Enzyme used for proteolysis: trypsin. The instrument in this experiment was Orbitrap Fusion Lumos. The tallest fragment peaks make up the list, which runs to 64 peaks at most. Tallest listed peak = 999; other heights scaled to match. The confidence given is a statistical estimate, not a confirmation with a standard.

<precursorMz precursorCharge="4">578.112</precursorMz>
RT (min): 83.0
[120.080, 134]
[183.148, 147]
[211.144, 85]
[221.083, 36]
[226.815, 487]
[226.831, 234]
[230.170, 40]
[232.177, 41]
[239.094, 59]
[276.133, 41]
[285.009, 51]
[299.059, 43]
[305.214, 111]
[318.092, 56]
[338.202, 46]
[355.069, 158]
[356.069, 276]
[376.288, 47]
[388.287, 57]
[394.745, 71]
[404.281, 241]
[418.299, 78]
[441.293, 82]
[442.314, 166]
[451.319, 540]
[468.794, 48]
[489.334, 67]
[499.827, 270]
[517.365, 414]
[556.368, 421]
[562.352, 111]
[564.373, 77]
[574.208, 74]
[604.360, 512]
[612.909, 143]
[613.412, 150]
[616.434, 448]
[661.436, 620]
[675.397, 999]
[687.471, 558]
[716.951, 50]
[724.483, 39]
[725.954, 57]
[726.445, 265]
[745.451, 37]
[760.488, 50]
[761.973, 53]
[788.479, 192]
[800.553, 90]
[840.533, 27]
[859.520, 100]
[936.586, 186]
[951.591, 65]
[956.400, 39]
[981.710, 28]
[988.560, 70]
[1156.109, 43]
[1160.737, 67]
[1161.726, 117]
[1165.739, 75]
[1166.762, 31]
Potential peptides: {"[TMTpro]-LADAIAEPLLDK[TMTpro]K[TMTpro]": "99%"}
PTMs: a TMTpro tag on the N-terminus, a TMTpro tag on K12 and a TMTpro tag on K13; Elemental formula: C87[13C]21H184N18[15N]6O29; Calculated monoisotopic mass: 2308.4188 Da; Matched intensity: 49%; Backbone bonds with an ion: 12 of 12; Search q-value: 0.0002
Peaks accounted for: 183.148 = PL-CO internal, 211.144 = PL internal, 305.214 = tag ion, 418.299 = b1, 441.293 = y6 3+, 442.314 = y2 2+, 451.319 = y1, 489.334 = b2, 499.827 = y3 2+, 556.368 = y4 2+, 604.360 = b3, 612.909 = y5 2+, 613.412 = y5 2+ isotope, 661.436 = y6 2+, 675.397 = b4, 716.951 = y7-H2O 2+, 725.954 = y7 2+, 760.488 = a5, 788.479 = b5, 859.520 = b6, 988.560 = b7